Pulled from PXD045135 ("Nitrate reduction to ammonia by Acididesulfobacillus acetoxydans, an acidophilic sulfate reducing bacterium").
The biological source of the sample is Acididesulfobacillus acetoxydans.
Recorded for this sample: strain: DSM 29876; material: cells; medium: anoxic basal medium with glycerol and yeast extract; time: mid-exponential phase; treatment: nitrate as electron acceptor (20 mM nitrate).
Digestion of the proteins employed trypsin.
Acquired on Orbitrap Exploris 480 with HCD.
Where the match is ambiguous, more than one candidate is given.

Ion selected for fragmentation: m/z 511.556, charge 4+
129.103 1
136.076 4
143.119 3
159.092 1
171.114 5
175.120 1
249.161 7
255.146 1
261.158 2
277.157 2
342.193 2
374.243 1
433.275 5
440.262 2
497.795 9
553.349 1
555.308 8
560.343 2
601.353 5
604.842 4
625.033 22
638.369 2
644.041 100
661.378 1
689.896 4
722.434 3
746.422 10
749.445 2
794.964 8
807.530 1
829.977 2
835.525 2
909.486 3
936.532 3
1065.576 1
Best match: LGAGRPLGLVDEVGRLPAPR
Estimated probability: 99%
Runners-up: nothing close
PTMs: none
Elemental formula: C90H155N29O25
Monoisotopic mass: 2042.1749 Da
Explained intensity: 82%
Bonds covered: 13 of 19
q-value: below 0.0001
From protein: Phenylalanine--tRNA ligase beta subunit (pheT, A0A8S0WEA0)
Species: Acididesulfobacillus acetoxydans
Observed mass: 2042.195 Da
Stretches of unproven order: G4-R5, P6-L7, V13-R15, P17-P19
Peaks accounted for: 143.119 = a2; 171.114 = b2; 175.120 = y1; 255.146 = y2-17; 342.193 = internal GAGR; 433.275 = y8(2+); 440.262 = y4; 497.795 = y9(2+); 553.349 = y5; 555.308 = y10(2+); 601.353 = y17(3+); 604.842 = y11(2+); 625.033 = y18(3+); 644.041 = y19(3+); 661.378 = y12(2+); 689.896 = y13(2+); 722.434 = b8; 749.445 = y7-17; 794.964 = y15(2+); 835.525 = b9
Probable co-eluting peptide: IYWSVINK, charge 2, m/z 511.79; its peaks: 261.158 = y2; 277.157 = b2; 374.243 = y3; 560.343 = y5; 746.422 = y6; 909.486 = y7